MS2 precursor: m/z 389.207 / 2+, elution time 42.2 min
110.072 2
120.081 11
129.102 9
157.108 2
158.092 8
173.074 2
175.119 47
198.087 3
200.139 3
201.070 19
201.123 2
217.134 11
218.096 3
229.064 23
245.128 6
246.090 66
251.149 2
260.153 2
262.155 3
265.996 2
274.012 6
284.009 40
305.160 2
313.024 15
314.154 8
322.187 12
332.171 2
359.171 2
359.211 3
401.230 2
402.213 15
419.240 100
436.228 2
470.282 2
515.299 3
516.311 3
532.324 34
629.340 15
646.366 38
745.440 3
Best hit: MNIPFR - secure
Modified residues: none
Monoisotopic mass: 776.4003 Da
From protein: Phosphoserine aminotransferase (PSAT1, Q9Y617)
Protein's organism: Homo sapiens
Residues whose order the peaks leave open: none
What each peak is:
- F immonium, 120.081
- y1-18, 157.108
- y1-17, 158.092
- y1, 175.119
- PF-28 internal, 217.134
- a2, 218.096
- b2-17, 229.064
- PF internal, 245.128
- b2, 246.090
- y2-17, 305.160
- y2, 322.187
- b3, 359.171
- y3-18, 401.230
- y3-17, 402.213
- y3, 419.240
- y4-17, 515.299
- y4, 532.324
- y5-17, 629.340
- y5, 646.366

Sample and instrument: The biological source of the sample is Homo sapiens. Cleaved with trypsin. Spectra were acquired by HCD fragmentation.